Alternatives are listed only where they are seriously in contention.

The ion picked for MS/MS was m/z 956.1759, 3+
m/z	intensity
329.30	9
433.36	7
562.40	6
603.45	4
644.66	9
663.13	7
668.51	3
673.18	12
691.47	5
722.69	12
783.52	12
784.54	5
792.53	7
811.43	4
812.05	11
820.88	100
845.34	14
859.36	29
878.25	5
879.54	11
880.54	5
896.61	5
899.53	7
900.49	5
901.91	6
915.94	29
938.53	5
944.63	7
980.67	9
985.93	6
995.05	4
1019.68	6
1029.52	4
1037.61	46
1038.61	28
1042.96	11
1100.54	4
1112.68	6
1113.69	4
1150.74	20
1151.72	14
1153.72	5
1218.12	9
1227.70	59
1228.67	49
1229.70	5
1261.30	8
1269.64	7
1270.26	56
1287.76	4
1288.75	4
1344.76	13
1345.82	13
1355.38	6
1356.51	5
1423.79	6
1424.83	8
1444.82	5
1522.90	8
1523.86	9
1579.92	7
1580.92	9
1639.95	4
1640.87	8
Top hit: [+229.1629]-VPLEDLSEDPVVGHLGTSTEEGK[+229.1629]
How sure: 99%
Calculated mass: 2865.5013 Da; Error: +1.6 ppm; Bond coverage: 17 of 22; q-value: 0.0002; Protein's organism: Homo sapiens; Precursor neutral mass: 2865.506 Da
Fragment matches: 329.30 is b1; 433.36 is y2; 562.40 is y3; 644.66 is y10++; 668.51 is b4; 673.18 is y11++; 691.47 is y4; 722.69 is y12++; 783.52 is b5; 784.54 is b5 isotope; 792.53 is y5; 820.88 is y14++; 859.36 is b14++; 878.25 is y15++; 879.54 is y6; 880.54 is y6 isotope; 896.61 is b6; 915.94 is b15++; 980.67 is y7; 1019.68 is y8-H2O; 1037.61 is y8; 1038.61 is y8 isotope; 1042.96 is y18++; 1112.68 is b8; 1113.69 is b8 isotope; 1150.74 is y9; 1151.72 is y9 isotope; 1227.70 is b9; 1228.67 is b9 isotope; 1287.76 is y10; 1288.75 is y10 isotope; 1344.76 is y11; 1345.82 is y11 isotope; 1423.79 is b11; 1522.90 is b12; 1523.86 is b12 isotope; 1579.92 is b13; 1639.95 is y14

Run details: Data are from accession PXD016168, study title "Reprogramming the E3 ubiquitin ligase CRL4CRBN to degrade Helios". Origin (species): Homo sapiens. Sample conditions: run type: fraction series; strain: Jurkat; material: cells; health: T-cell acute lymphoblastic leukemia cell line; time: 4 hours; tmt channels: vehicle (DMSO) x3, ALV1 1 µM, ALV2 1 µM; fraction: 15. Proteins were proteolysed with trypsin. Spectra were acquired by CID fragmentation; the instrument was Orbitrap Fusion Lumos. Expect fragment mass errors of up to 0.5 m/z.